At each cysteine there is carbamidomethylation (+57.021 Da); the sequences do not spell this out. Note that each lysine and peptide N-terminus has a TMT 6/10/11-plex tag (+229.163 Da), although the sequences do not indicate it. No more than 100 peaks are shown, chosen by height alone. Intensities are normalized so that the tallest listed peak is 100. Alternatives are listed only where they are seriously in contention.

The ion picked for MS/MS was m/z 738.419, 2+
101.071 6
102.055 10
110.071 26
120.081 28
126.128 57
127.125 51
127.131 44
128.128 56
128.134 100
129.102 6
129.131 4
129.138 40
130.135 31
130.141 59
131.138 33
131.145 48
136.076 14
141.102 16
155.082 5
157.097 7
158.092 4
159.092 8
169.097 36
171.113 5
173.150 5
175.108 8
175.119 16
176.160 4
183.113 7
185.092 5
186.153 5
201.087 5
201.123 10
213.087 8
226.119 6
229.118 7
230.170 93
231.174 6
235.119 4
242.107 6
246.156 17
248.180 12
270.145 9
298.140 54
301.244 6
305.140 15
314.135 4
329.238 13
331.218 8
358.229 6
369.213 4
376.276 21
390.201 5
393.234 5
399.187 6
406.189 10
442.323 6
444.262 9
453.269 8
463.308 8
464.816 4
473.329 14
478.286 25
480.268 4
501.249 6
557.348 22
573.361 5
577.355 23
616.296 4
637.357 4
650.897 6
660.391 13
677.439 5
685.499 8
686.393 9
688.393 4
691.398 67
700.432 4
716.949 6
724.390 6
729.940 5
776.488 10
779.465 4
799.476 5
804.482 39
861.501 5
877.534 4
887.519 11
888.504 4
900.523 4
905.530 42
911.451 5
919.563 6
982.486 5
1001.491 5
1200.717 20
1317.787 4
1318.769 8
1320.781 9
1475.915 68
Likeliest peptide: TFVNITPAEVGV 0.99
Intensity explained: 61%
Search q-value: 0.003
Species: Homo sapiens
Termini: one end was not made by the enzyme
Peak labels:
128.134 reporter
230.170 intact tag
691.398 b4
130.141 reporter
126.128 reporter
128.128 reporter
298.140 int. PAE
127.125 reporter
131.145 reporter
127.131 reporter
905.530 b6
129.138 reporter
804.482 b5
131.138 reporter
130.135 reporter
120.081 imm. F
478.286 b2
577.355 b3
887.519 b6-H2O
102.055 imm. E
776.488 a5
270.145 int. TPA
175.108 y2
331.218 b1
157.097 y2-H2O
399.187 int. TPAE
231.174 intact tag M+1
888.504 b6-NH3
877.534 a6
129.131 reporter

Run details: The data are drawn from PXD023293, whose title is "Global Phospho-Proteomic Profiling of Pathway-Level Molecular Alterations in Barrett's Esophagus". Source species: Homo sapiens. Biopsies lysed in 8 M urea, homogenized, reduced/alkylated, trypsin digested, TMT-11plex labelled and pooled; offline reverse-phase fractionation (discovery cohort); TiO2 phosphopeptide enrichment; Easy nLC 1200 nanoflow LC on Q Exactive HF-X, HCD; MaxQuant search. The protein sample was treated with trypsin for digestion. Instrument | Q Exactive HF-X. Charge deconvolution was applied to those fragments whose charge was readable.